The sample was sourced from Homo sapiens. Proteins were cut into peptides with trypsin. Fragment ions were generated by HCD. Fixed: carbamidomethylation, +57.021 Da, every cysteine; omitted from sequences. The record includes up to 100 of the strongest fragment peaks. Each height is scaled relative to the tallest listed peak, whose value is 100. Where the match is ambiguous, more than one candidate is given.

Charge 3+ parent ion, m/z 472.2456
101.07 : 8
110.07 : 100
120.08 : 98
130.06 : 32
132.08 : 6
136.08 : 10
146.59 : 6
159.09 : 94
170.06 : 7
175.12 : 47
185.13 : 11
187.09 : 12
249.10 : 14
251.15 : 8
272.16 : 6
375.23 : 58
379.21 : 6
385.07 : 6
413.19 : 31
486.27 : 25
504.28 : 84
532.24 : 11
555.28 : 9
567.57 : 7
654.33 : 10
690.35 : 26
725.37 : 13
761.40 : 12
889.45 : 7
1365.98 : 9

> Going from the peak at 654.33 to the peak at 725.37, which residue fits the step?
A difference of 71.04 is observed; it matches alanine (A), residue mass 71.04.

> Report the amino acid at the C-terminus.
R = arginine.

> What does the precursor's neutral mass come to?
1413.715 Da, calculated as (m/z − 1.00728) × 3.

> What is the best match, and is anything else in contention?
FQHLQAWETVR
Match confidence: 99%

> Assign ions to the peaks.
175.12 [y1+] | 375.23 [y3+] | 504.28 [y4+] | 761.40 [y6+] | 889.45 [y7+] | 413.19 [b3+] | 654.33 [b5+] | 725.37 [b6+] | 486.27 [y4-H2O+] | 251.15 [int HL] | 379.21 [int QHL] | 101.07 [imm. Q] | 110.07 [imm. H] | 120.08 [imm. F] | 159.09 [imm. W]

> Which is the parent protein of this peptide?
Nephrocystin-3 (NPHP3, Q7Z494), residues 821 to 831.

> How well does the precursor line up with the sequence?
The computed m/z is 472.2457; the error is therefore -0.3 ppm.